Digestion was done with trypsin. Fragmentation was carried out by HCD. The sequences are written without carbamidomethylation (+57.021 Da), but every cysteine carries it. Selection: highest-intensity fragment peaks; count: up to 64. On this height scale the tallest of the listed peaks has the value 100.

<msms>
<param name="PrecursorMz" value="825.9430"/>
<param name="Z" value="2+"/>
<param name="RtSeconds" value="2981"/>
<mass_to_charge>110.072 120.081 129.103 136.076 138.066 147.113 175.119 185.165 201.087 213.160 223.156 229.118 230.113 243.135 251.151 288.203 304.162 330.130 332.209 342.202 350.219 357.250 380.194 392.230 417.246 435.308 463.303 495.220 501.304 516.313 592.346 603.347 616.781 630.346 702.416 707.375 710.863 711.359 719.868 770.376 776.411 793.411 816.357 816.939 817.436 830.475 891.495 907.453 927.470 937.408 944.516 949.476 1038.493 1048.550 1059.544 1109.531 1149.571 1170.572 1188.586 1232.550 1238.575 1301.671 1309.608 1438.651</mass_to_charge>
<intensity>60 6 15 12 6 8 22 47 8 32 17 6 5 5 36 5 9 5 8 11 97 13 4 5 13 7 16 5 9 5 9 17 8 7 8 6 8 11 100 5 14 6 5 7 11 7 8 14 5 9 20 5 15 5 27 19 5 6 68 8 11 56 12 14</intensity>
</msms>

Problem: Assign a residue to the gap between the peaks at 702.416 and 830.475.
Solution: The spacing of 128.059 matches glutamine (Q), whose residue mass is 128.059.

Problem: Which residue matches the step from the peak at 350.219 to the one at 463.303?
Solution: The gap equals 113.084 and corresponds to leucine or isoleucine (L/I), which has a residue mass of 113.084.

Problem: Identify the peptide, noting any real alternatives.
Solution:
* VLHLEDNQVSVIER, high, 99%

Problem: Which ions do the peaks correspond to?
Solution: {"110.072": "imm H", "175.119": "y1+", "185.165": "a2+", "213.160": "b2+", "223.156": "int(LH-CO)", "243.135": "int(LE)", "251.151": "int(LH)", "304.162": "y2+", "332.209": "b3-H2O+", "350.219": "b3+", "380.194": "int(HLE)", "417.246": "y3+", "435.308": "a4+", "463.303": "b4+", "495.220": "int(HLED)", "516.313": "y4+", "592.346": "b5+", "603.347": "y5+", "702.416": "y6+", "707.375": "b6+", "710.863": "y12-H2O++", "711.359": "y12-NH3++", "719.868": "y12++", "776.411": "y13++", "816.939": "precursor-H2O++", "817.436": "precursor-NH3++", "830.475": "y7+", "944.516": "y8+", "949.476": "b8+", "1048.550": "b9+", "1059.544": "y9+", "1170.572": "y10-H2O+", "1188.586": "y10+", "1301.671": "y11+"}
Apparently also in the isolation window: IVEAEAMNYEGSPIK/2 at m/z 825.91, with y1+ 147.113, b3+ 342.202, y3+ 357.250, y5+ 501.304, y6+ 630.346, y7+ 793.411, y8+ 907.453, y9+ 1038.493, y10+ 1109.531, y11+ 1238.575, y12+ 1309.608, y13+ 1438.651